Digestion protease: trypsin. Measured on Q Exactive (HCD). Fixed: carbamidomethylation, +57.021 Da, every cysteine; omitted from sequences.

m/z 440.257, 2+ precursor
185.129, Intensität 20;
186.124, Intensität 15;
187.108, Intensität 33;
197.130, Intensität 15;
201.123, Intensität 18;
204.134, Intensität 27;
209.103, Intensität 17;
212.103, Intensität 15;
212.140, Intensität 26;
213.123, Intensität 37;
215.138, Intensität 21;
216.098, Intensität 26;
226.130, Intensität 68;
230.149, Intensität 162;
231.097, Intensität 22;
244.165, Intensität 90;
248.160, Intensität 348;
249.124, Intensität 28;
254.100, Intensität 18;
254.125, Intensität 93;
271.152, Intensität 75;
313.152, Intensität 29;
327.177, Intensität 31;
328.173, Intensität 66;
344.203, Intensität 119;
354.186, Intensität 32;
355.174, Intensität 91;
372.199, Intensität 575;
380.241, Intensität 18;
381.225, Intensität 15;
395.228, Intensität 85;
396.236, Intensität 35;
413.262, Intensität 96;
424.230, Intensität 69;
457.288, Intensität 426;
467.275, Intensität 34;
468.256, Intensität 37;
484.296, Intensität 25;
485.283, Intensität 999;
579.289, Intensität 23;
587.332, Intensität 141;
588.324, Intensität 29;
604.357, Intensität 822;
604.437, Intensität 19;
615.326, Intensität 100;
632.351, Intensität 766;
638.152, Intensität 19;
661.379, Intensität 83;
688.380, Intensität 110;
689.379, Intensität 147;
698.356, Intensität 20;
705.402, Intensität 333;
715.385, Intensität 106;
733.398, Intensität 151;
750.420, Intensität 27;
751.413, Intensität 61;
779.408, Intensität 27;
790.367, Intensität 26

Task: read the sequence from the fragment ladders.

The precursor, m/z 440.257 with charge state 2+, has neutral mass 878.499 Da.

Here is the b series, read from the N-terminus and starting from a proton (1.007):
b2 271.152: +270.145 = a gap that may be N + R (this step gives no order)
b3 372.199: +101.047 = T
b4 485.283: +113.084 = L/I
b5 632.351: +147.068 = F
b6 733.398: +101.047 = T
The last b ion falls 128.10 short of MH+ minus water, which corresponds to K

Reading, N- to C-terminus: [270.145 Da]TLFTK (unresolved stretches are given as masses). Each L may be isoleucine.

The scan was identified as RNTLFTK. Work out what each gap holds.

- RN: calculated 270.144, observed 270.145
Its calculated mass is 878.497 Da, and the precursor gives 878.499.

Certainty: very strong
Peak annotations: 197.130: TL-18 internal, 215.138: TL internal, 216.098: NT internal, 230.149: y2-18, 248.160: y2, 249.124: FT internal, 254.125: b2-17, 271.152: b2, 344.203: a3, 354.186: b3-18, 355.174: b3-17, 372.199: b3, 395.228: y3, 457.288: a4, 467.275: b4-18, 468.256: b4-17, 485.283: b4, 604.357: a5, 615.326: b5-17, 632.351: b5, 705.402: a6, 715.385: b6-18, 733.398: b6